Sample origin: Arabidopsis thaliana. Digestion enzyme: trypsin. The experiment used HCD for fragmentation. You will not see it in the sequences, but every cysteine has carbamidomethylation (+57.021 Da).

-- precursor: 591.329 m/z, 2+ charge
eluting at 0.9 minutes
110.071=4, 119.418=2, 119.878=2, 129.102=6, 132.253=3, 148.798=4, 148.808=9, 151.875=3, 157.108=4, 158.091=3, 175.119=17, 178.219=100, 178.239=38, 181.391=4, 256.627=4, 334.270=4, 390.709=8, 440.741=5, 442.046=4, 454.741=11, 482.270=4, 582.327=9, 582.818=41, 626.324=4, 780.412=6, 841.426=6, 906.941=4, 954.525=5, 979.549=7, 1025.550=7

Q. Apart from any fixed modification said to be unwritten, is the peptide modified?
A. No, there is none to report.

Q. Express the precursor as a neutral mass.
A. The expression (m/z − 1.00728) × 2 evaluates to 1180.643 Da.

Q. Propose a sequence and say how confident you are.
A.
1) RALSSQHQVR (high, 99%)

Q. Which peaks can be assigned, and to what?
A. H immonium (110.071) | y1-H2O+ (157.108) | y1-NH3+ (158.091) | y1+ (175.119) | b7++ (390.709) | b8++ (454.741) | parent-H2O++ (582.327) | parent-NH3++ (582.818) | b6-NH3+ (626.324) | b7+ (780.412) | y7+ (841.426) | y8+ (954.525) | y9+ (1025.550)